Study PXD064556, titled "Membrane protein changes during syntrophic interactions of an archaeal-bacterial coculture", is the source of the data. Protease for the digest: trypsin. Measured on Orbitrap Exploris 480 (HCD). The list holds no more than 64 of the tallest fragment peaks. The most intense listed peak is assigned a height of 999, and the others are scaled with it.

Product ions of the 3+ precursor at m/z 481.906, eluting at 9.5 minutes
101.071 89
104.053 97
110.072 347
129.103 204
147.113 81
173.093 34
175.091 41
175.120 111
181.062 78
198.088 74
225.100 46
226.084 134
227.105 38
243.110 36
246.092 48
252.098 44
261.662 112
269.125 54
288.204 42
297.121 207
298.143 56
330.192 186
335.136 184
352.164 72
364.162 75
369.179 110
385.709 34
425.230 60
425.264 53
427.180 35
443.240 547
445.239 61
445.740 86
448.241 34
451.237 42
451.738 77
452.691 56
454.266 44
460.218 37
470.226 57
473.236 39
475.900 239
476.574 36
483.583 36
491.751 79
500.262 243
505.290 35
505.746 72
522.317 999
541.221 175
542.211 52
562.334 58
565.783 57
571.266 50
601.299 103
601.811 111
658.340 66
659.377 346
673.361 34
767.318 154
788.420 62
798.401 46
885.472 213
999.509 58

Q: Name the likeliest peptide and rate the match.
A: QNAMNPEHPHIR
Estimated confidence: 0.99

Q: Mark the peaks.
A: y1 at 175.120, y2 at 288.204, y3 at 425.264, y4 at 522.317, y4++ at 261.662, y5 at 659.377, y5++ at 330.192, y6 at 788.420, y7 at 885.472, y7++ at 443.240, y8 at 999.509, y8++ at 500.262, y9++ at 565.783, y10++ at 601.299, b2 at 243.110, y4-NH3 at 505.290, y6-H2O++ at 385.709, y8-NH3++ at 491.751, b2-H2O at 225.100, b2-NH3 at 226.084, b3-NH3 at 297.121, b4-H2O at 427.180, b5-H2O at 541.221, b7-H2O at 767.318, b8-H2O++ at 452.691, a1 at 101.071, p-H2O+++ at 475.900, internal PE at 227.105, internal MN at 246.092, internal PEH at 364.162, Imm-M at 104.053, Imm-H at 110.072

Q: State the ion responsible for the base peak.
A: That peak, m/z 522.317, is y4: the last 4 residues (PHIR), charge 1+.

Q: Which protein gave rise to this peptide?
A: Pyruvate:ferredoxin oxidoreductase (poR, Q726T1, Nitratidesulfovibrio vulgaris), residues 205 to 216.

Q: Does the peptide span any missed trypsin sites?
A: Zero.